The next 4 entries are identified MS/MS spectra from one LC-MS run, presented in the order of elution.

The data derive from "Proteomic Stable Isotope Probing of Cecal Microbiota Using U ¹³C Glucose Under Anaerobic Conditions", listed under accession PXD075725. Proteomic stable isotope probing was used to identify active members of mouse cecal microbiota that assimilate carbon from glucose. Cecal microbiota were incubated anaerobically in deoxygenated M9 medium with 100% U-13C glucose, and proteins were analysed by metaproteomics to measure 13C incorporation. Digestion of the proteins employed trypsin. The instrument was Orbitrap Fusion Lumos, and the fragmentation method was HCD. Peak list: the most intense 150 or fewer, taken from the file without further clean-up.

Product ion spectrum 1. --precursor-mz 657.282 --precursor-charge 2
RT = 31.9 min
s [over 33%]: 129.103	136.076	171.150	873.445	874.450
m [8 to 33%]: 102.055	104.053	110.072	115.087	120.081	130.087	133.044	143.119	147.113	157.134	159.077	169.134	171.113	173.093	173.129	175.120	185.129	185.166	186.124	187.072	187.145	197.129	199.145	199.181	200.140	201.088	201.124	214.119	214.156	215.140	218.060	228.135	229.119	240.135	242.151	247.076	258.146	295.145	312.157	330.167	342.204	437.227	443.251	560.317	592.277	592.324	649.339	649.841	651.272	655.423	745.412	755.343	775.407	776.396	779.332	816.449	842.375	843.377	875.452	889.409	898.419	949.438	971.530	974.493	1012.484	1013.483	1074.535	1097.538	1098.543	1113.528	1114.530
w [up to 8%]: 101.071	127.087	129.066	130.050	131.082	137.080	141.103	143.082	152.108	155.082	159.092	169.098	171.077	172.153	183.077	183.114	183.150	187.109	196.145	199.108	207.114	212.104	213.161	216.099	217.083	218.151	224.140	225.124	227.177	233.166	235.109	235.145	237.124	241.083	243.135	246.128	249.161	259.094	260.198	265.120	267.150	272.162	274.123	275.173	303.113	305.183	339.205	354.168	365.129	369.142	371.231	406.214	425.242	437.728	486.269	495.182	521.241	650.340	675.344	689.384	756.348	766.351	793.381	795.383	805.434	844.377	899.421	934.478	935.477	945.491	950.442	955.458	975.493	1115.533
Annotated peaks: 175.12 -> y1, 495.18 -> y3, 651.27 -> y5, 779.33 -> y6, 949.44 -> y8, 218.06 -> b2, 365.13 -> b3, 133.04 -> a1, 101.07 -> immonium Q, 120.08 -> immonium F, 950.44 -> y8 isotope
Ranking:
1) C(cam)GFGLQGVC(cam)C(cam)R (prob. 90%)
Likely also present: VVTGLSYADMQK/2 at m/z 656.33, with 147.11 -> y1, 199.15 -> b2, 275.17 -> y2, 406.21 -> y3, 521.24 -> y4, 592.28 -> y5, 755.34 -> y6, 842.38 -> y7, 955.46 -> y8, 1012.48 -> y9, 1113.53 -> y10

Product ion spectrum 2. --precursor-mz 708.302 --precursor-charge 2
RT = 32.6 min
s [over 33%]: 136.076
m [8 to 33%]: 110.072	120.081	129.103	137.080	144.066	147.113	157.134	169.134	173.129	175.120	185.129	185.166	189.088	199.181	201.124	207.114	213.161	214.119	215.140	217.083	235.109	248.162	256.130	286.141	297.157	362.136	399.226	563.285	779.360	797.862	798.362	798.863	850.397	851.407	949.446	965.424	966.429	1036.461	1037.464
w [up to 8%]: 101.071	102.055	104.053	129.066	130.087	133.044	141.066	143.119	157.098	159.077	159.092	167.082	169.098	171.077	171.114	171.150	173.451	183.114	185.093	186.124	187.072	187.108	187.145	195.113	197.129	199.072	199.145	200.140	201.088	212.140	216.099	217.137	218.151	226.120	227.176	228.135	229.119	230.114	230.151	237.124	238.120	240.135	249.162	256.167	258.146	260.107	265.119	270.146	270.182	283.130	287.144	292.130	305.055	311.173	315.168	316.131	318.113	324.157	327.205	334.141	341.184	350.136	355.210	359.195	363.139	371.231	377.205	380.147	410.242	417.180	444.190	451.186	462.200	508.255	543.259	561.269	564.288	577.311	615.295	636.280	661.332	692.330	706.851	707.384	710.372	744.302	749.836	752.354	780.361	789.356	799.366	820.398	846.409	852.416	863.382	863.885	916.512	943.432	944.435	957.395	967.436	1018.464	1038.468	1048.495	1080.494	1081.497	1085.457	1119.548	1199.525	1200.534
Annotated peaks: 147.11 -> y1, 248.16 -> y2, 377.21 -> y3, 563.29 -> y4, 692.33 -> y5, 779.36 -> y6, 850.40 -> y7, 965.42 -> y8, 1036.46 -> y9, 1199.53 -> y10, 217.08 -> b2, 380.15 -> b3, 451.19 -> b4, 129.10 -> y1-18, 130.09 -> y1-17, 230.15 -> y2-18, 359.20 -> y3-18, 199.07 -> b2-18, 362.14 -> b3-18, 189.09 -> a2, 350.14 -> internal-YAD, 417.18 -> internal-WET, 102.06 -> immonium E, 136.08 -> immonium Y, 159.09 -> immonium W, 137.08 -> immonium Y isotope, 363.14 -> b3-18 isotope, 564.29 -> y4 isotope, 780.36 -> y6 isotope, 851.41 -> y7 isotope, 852.42 -> y7 2nd isotope, 966.43 -> y8 isotope, 967.44 -> y8 2nd isotope, 1037.46 -> y9 isotope, 1038.47 -> y9 2nd isotope, 1200.53 -> y10 isotope
Ranking:
1) DTYADASEWETK (prob. 99%)

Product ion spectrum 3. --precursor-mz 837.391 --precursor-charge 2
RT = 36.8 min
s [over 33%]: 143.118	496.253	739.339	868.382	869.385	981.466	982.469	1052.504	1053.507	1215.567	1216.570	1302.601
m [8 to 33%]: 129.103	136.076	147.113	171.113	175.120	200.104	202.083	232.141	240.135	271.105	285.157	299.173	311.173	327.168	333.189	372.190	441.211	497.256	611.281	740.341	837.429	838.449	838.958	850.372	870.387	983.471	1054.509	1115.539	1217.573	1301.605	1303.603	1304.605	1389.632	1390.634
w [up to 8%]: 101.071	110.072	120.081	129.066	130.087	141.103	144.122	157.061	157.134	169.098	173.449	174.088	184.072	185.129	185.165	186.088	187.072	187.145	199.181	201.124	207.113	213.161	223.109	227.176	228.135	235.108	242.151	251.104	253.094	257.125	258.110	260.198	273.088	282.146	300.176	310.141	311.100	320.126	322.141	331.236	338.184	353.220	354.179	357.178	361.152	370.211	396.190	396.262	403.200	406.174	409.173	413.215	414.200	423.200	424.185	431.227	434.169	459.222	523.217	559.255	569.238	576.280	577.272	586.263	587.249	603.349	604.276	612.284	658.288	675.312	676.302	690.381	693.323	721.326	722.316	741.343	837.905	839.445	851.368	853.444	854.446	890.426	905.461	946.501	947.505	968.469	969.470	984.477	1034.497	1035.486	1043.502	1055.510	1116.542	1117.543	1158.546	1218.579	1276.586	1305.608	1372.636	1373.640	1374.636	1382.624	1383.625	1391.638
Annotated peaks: 175.12 -> y1, 232.14 -> y2, 333.19 -> y3, 496.25 -> y4, 611.28 -> y5, 739.34 -> y6, 868.38 -> y7, 981.47 -> y8, 1052.50 -> y9, 1215.57 -> y10, 1302.60 -> y11, 1389.63 -> y12, 171.11 -> b2, 285.16 -> b3, 372.19 -> b4, 459.22 -> b5, 693.32 -> b7, 721.33 -> y6-18, 722.32 -> y6-17, 850.37 -> y7-18, 1034.50 -> y9-18, 1035.49 -> y9-17, 354.18 -> b4-18, 441.21 -> b5-18, 604.28 -> b6-18, 675.31 -> b7-18, 676.30 -> b7-17, 143.12 -> a2, 431.23 -> a5, 157.13 -> internal-AI-28, 174.09 -> internal-NS-28, 184.07 -> internal-NS-18, 185.13 -> internal-AI, 202.08 -> internal-NS, 207.11 -> internal-YA-28, 223.11 -> internal-SY-28, 228.14 -> internal-LN, 235.11 -> internal-YA, 251.10 -> internal-SY, 258.11 -> internal-EQ, 322.14 -> internal-SYA, 409.17 -> internal-SSYA, 101.07 -> immonium Q, 136.08 -> immonium Y, 144.12 -> a2 isotope, 497.26 -> y4 isotope, 612.28 -> y5 isotope, 740.34 -> y6 isotope, 741.34 -> y6 2nd isotope, 851.37 -> y7-18 isotope, 869.39 -> y7 isotope, 870.39 -> y7 2nd isotope, 982.47 -> y8 isotope, 983.47 -> y8 2nd isotope, 984.48 -> y8 3rd isotope, 1053.51 -> y9 isotope, 1054.51 -> y9 2nd isotope, 1055.51 -> y9 3rd isotope, 1216.57 -> y10 isotope, 1217.57 -> y10 2nd isotope, 1218.58 -> y10 3rd isotope, 1303.60 -> y11 isotope, 1304.61 -> y11 2nd isotope, 1305.61 -> y11 3rd isotope, 1390.63 -> y12 isotope, 1391.64 -> y12 2nd isotope
Ranking:
1) GLNSSYAIEQDYTGR (prob. 99%)
Likely also present: IGQAGEFDYSGSQALK/2 at m/z 835.90, with 147.11 -> y1, 260.20 -> y2, 299.17 -> b3, 331.24 -> y3, 370.21 -> b4, 603.35 -> y6, 690.38 -> y7, 853.44 -> y8, 968.47 -> y9, 1115.54 -> y10, 1301.61 -> y12, 1372.64 -> y13

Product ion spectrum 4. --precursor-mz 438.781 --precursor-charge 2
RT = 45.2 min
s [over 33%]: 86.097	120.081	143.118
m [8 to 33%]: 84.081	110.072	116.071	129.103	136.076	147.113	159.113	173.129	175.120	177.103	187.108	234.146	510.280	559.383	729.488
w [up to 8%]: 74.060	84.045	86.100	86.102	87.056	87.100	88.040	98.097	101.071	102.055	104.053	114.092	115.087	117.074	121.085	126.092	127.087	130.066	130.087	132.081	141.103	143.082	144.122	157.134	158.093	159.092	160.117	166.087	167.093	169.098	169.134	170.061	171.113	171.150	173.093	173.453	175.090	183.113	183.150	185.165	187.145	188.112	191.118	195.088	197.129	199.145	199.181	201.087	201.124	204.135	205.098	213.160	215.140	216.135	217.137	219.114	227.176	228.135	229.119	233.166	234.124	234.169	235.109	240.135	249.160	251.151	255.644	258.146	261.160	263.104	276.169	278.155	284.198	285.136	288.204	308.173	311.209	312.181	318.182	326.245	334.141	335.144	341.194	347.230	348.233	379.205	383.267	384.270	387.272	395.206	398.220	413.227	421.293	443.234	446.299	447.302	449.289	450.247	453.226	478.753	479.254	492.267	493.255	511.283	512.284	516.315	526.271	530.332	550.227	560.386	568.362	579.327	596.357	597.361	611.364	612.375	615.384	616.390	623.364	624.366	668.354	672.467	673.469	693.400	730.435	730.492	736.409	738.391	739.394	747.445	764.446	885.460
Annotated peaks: 147.11 -> y1, 234.15 -> y2, 347.23 -> y3, 446.30 -> y4, 559.38 -> y5, 672.47 -> y6, 729.49 -> y7, 205.10 -> b2, 318.18 -> b3, 530.33 -> b5, 129.10 -> y1-18, 130.09 -> y1-17, 216.14 -> y2-18, 215.14 -> y4-17^2, 177.10 -> a2, 173.13 -> internal-IS-28, 183.11 -> internal-IS-18, 185.17 -> internal-IV-28, 199.18 -> internal-II-28, 201.12 -> internal-IS, 213.16 -> internal-IV, 227.18 -> internal-II, 284.20 -> internal-GII, 326.25 -> internal-IIV, 383.27 -> internal-GIIV, 84.08 -> immonium K-17, 86.10 -> immonium L/I, 120.08 -> immonium F, 121.09 -> immonium F isotope, 348.23 -> y3 isotope, 384.27 -> internal-GIIV isotope, 447.30 -> y4 isotope, 560.39 -> y5 isotope, 673.47 -> y6 isotope, 730.49 -> y7 isotope
Ranking:
1) FGIIVISK (prob. 99%)
Likely also present: GLSVAFDLPTHR/3 at m/z 438.24, with 171.11 -> b2, 175.12 -> y1, 258.15 -> b3, 312.18 -> y2, 413.23 -> y3, 510.28 -> y4, 623.36 -> y5, 738.39 -> y6, 885.46 -> y7